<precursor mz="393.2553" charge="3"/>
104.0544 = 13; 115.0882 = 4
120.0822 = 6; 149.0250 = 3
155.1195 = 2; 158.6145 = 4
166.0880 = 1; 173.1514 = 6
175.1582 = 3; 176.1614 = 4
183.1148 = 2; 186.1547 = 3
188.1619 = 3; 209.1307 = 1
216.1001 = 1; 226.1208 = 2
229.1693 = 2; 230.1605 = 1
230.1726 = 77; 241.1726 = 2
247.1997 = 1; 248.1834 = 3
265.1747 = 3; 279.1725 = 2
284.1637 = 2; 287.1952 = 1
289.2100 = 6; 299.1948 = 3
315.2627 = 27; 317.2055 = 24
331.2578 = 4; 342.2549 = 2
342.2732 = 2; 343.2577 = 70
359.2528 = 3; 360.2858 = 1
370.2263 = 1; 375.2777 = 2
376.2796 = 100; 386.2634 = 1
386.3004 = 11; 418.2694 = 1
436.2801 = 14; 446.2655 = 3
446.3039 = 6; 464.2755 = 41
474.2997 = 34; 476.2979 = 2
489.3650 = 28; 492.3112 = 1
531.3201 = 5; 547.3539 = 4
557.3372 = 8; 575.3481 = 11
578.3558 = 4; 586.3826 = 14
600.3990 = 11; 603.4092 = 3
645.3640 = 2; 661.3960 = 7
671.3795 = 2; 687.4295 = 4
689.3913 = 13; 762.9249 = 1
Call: (+229.16)-IMASGIK(+229.16)
Assignment confidence: moderate, 80%
Not ruled out: (+229.16)-IGMASLK(+229.16) (very low, 10%)
More than one sequence is compatible with the scan.
Peak labels, taking the likeliest candidate:
104.0544  Imm-M
216.1001  int(ASG)
230.1726  intact tag
279.1725  y6+++
315.2627  a1+
343.2577  b1+
359.2528  y1-NH3+
376.2796  y1+
446.3039  a2+
474.2997  b2+
489.3650  y2+
661.3960  a5+
671.3795  b5-H2O+
687.4295  y5-NH3+
689.3913  b5+

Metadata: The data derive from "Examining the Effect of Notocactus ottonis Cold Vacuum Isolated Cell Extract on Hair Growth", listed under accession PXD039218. The sample: organism: Mus musculus; material: skin; treatment: vehicle (propylene glycol, ethanol, water); time: 1 week; fraction: 4. Proteolysis: trypsin. Instrument: Q Exactive; fragmentation: HCD.